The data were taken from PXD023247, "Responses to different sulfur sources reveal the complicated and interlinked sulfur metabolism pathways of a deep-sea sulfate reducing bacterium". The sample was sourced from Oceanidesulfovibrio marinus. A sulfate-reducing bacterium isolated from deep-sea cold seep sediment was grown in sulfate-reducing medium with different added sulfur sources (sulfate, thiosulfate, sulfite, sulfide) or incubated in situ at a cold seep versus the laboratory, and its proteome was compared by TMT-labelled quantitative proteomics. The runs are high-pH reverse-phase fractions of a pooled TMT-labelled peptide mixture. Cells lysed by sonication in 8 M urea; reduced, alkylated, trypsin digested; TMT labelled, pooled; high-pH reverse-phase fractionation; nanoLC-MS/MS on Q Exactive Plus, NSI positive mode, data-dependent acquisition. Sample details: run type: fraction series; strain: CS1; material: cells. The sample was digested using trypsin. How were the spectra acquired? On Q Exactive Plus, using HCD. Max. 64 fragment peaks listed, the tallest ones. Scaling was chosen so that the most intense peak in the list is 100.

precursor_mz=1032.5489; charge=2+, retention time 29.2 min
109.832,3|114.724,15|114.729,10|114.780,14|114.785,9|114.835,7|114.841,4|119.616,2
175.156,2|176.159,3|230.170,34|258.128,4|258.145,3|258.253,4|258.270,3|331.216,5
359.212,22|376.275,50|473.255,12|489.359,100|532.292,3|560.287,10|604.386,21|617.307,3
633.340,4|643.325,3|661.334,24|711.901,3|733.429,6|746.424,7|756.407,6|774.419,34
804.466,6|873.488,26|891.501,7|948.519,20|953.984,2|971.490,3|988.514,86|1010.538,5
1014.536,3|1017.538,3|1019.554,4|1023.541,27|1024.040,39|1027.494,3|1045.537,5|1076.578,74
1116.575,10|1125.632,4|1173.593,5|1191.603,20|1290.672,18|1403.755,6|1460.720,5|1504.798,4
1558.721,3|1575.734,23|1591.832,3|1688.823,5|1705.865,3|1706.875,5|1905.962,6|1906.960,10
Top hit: [TMT6plex]-ENSTIVDGAGSAEDIK[TMT6plex]
Confidence: secure
PTMs: a TMT 6/10/11-plex tag on the N-terminus and a TMT 6/10/11-plex tag on K16 | Calculated mass: 2063.0788 Da | Mass error: +2.1 ppm | Taxon: Oceanidesulfovibrio marinus | Residues whose order the peaks leave open: none
Ion assignments: y1 (376.275), y2 (489.359), y3 (604.386), y4 (733.429), y5 (804.466), y6 (891.501), y7 (948.519), y8 (1019.554), y9 (1076.578), y10 (1191.603), y11 (1290.672), y12 (1403.755), y13 (1504.798), y14 (1591.832), y15 (1705.865), b1 (359.212), b2 (473.255), b3 (560.287), b4 (661.334), b5 (774.419), b6 (873.488), b7 (988.514), b8 (1045.537), b9 (1116.575), b10 (1173.593), b14 (1575.734), b15 (1688.823), b4-H2O (643.325), b5-H2O (756.407), b7-NH3 (971.490), a1 (331.216), a3 (532.292), a4 (633.340), a5 (746.424), a8 (1017.538), parent-H2O²⁺ (1023.541), parent-NH3²⁺ (1024.040), intact tag (230.170), y15 M+1 (1706.875)